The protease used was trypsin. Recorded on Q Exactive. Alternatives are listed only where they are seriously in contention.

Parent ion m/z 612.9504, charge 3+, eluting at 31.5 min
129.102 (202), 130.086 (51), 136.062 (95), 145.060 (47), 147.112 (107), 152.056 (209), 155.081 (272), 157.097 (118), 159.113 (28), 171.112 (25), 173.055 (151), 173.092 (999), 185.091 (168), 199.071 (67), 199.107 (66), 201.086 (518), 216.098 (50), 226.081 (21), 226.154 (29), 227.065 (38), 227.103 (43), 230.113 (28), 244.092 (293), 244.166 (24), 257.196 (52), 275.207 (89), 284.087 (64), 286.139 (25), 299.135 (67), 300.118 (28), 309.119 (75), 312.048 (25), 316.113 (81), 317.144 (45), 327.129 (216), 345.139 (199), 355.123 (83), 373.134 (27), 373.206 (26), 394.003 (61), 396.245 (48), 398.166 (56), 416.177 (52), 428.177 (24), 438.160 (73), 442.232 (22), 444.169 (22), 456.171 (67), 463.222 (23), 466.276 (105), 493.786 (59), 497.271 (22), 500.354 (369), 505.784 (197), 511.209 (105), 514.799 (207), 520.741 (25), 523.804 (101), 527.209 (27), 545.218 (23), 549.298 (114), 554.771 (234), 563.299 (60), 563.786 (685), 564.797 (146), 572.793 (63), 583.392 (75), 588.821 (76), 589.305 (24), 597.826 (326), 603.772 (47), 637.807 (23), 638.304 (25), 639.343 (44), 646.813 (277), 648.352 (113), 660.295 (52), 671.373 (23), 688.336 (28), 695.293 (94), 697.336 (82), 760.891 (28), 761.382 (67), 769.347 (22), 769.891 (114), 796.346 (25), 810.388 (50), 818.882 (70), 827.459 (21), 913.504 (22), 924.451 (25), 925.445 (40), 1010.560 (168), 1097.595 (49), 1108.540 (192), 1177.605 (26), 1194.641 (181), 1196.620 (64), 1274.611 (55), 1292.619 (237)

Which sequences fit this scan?
AEDGATPSPSNET[+79.9663]PKKK
Certainty: strong, 95%

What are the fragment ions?
mz,ion
147.112,y1
275.207,y2
500.354,y4
924.451,y7
1108.540,y9
554.771,y9²⁺
1292.619,y11
646.813,y11²⁺
697.336,y12²⁺
818.882,y15²⁺
201.086,b2
316.113,b3
373.134,b4
444.169,b5
545.218,b6
129.102,y1-H2O
130.086,y1-NH3
257.196,y2-H2O
583.392,y5-H3PO4
913.504,y8-H3PO4
1010.560,y9-H3PO4
505.784,y9-H3PO4²⁺
1097.595,y10-H3PO4
549.298,y10-H3PO4²⁺
1194.641,y11-H3PO4
1274.611,y11-H2O
597.826,y11-H3PO4²⁺
637.807,y11-H2O²⁺
638.304,y11-NH3²⁺
648.352,y12-H3PO4²⁺
688.336,y12-H2O²⁺
769.891,y15-H3PO4²⁺
355.123,b4-H2O
527.209,b6-H2O
173.092,a2
345.139,a4
416.177,a5
145.060,DG-CO internal
157.097,PS-CO internal
171.112,TP-CO internal
173.055,DG internal
185.091,PS internal
199.107,TP internal
216.098,NE-CO internal
226.081,NE-H2O internal
226.154,PK internal
230.113,GAT internal
244.092,NE internal
286.139,TPS internal
299.135,PSN internal
428.177,PSNE internal

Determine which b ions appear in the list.
b2, b3, b4, b5 and b6.

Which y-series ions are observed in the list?
y1, y2, y4, y7, y9, y11, y12 and y15.